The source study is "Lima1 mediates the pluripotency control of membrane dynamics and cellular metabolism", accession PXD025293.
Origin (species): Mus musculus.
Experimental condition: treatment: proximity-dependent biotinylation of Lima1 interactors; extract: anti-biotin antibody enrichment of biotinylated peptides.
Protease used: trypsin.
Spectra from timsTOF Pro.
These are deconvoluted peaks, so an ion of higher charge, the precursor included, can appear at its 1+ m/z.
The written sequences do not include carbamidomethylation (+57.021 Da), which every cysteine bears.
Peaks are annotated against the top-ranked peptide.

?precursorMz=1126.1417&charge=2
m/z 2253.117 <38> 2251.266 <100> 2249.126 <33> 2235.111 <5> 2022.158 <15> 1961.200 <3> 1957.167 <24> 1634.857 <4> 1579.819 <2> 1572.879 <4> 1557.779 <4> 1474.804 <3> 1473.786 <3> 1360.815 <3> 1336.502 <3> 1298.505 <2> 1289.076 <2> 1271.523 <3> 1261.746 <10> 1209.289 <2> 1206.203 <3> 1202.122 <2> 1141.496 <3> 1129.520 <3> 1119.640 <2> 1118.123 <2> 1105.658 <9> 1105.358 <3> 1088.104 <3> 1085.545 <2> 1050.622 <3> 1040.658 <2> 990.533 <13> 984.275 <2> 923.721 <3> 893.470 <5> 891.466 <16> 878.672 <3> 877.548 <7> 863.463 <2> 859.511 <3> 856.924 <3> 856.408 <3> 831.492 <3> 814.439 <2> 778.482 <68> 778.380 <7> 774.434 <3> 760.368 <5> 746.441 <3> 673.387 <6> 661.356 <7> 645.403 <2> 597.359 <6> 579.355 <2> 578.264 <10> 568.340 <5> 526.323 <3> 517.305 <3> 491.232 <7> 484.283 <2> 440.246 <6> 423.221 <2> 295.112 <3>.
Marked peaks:
y4 440.246
y5 568.340
y7 778.482
y8 877.548
y10 1105.658
y12 1261.746
y13 1360.815
y19 1957.167
b2 295.112
b4 491.232
b5 578.264
b7 778.380
b8 891.466
b9 990.533
b14 1473.786
b19 2022.158
y4-NH3 423.221
b7-H2O 760.368
a8 863.463
parent 2251.266
internal PVSSLI 597.359
Sequence: FM[+15.9949]PVSSLIVGVDLVPIKPLPN [near certain]
Molecular formula: C106H175N23O28S; Monoisotopic mass: 2250.2698 Da; Precursor error: -0.4 ppm; Intensity explained: 62%; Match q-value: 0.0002; Protein's organism: Mus musculus; Neutral mass: 2250.269 Da; Order not fixed by the main ion series: F1-M2, P3-V4, S6-L7, G10-V11, D12-L13, P15-I16, P18-L19, P20-N21